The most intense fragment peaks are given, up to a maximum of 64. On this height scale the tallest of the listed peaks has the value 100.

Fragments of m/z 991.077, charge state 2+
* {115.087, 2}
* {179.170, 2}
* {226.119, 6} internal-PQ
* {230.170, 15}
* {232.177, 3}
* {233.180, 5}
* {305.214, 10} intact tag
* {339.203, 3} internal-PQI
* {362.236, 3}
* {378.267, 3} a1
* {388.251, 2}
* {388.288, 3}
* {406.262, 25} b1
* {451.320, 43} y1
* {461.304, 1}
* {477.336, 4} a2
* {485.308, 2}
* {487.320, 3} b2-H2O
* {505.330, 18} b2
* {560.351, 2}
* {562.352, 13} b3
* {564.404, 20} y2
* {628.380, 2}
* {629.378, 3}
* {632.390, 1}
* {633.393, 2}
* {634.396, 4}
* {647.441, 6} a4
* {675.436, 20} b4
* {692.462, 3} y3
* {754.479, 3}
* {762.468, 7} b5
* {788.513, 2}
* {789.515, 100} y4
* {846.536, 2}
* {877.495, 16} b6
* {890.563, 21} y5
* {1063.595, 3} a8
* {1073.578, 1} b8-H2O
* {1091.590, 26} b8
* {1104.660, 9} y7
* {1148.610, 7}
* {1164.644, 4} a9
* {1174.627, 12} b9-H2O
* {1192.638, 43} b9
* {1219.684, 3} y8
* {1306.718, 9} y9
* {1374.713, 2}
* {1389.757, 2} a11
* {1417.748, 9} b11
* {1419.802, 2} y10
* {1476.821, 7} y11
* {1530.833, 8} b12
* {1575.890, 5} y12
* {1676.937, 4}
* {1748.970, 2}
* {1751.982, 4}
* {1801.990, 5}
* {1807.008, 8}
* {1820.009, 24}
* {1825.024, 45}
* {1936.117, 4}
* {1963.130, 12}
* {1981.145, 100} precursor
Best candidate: (+304.21)-TVGLSDDVTPQIK(+304.21) - near certain
Formula: C75[13C]14H151N17[15N]4O28
Calculated monoisotopic mass: 1980.1389 Da
Matched intensity: 76%
Cleavages seen: 11 of 12
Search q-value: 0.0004
Organism: Python bivittatus

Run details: Sample from Python bivittatus. Sample conditions: material: heart ventricle tissue; mixed: pooled feeding timepoints (TMT multiplex). Proteins were proteolysed with trypsin. Acquisition instrument: Q Exactive HF-X. Where isotope peaks gave a fragment's charge, it was converted to its singly charged m/z.